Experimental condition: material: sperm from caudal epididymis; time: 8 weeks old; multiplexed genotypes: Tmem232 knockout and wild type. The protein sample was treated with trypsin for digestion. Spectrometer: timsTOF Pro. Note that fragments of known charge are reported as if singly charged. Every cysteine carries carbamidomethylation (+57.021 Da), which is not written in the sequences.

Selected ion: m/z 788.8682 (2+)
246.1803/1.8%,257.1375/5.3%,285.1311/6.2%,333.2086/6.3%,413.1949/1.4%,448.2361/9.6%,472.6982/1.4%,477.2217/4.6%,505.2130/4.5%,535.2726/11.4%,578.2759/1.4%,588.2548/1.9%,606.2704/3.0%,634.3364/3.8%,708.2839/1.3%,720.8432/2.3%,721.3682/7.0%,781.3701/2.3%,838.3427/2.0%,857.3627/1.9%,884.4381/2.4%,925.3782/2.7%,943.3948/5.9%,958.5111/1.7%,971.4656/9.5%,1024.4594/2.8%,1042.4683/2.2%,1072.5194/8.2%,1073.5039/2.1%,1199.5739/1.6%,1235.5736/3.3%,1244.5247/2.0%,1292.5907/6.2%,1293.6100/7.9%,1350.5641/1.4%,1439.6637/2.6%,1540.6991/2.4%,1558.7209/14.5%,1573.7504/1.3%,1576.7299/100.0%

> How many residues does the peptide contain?
14 residues.

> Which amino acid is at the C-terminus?
Lysine [K].

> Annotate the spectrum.
y2 +VK	246.1803
y3 +S	333.2086
y4 +N[+0.9840]	448.2361
y5 +S	535.2726
y6 +V	634.3364
y7 +S	721.3682
y8 +Y	884.4381
y9 +S	971.4656
y10 +T	1072.5194
y11 +Y	1235.5736
y12 +G	1292.5907
y13 +F	1439.6637
b2 +HF	285.1311
b4 +GY	505.2130
b5 +T	606.2704
b8 +SYS	943.3948
b9 +V	1042.4683
b11 +SN[+0.9840]	1244.5247
b5-H2O	588.2548
b7-H2O	838.3427
b8-H2O	925.3782
b9-H2O	1024.4594
a2	257.1375
a4	477.2217
p	1576.7299

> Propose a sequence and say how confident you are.
HFGYTSYSVSN[+0.9840]SVK
Probability: 99%

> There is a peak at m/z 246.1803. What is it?
m/z 246.1803 is labelled y2, which refers to the last 2 residues (VK), charge 1+.